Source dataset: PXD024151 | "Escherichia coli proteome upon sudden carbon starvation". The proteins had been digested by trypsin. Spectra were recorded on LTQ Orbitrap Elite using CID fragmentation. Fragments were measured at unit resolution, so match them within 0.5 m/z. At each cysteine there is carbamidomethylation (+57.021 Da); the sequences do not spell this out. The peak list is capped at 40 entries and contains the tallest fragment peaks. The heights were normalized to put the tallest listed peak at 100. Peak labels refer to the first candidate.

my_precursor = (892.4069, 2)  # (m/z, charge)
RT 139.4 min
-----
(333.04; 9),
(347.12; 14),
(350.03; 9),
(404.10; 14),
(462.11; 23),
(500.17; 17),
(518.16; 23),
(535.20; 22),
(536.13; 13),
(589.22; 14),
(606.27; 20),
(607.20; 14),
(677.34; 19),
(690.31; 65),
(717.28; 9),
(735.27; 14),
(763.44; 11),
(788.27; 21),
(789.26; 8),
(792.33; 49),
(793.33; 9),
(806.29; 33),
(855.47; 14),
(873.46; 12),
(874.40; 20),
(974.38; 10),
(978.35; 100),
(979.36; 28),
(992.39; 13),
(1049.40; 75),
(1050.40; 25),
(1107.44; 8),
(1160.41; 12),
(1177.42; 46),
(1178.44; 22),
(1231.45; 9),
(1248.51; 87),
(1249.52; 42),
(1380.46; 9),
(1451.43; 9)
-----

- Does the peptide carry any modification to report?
  None to report.

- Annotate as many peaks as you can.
  - y3, 333.04
- b3, 350.03
- y4, 404.10
- b5-18 or y5-17, 518.16
- y5, 535.20
- b5, 536.13
- b6-18 or y6-17, 589.22
- y6, 606.27
- b6, 607.20
- y7, 677.34
- b7-18, 717.28
- b7, 735.27
- b8-18, 788.27
- y8, 792.33
- y8+i, 793.33
- b8, 806.29
- b9-18, 974.38
- y9, 978.35
- y9+i, 979.36
- b9, 992.39
- y10, 1049.40
- y10+i, 1050.40
- b10, 1107.44
- b11-18 or y11-17, 1160.41
- y11, 1177.42
- b12-18 or y12-17, 1231.45
- y12, 1248.51
- b13, 1380.46
- b14, 1451.43

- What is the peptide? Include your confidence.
  SFDSVAQAWDAAMADAK
Confidence in the match: 99%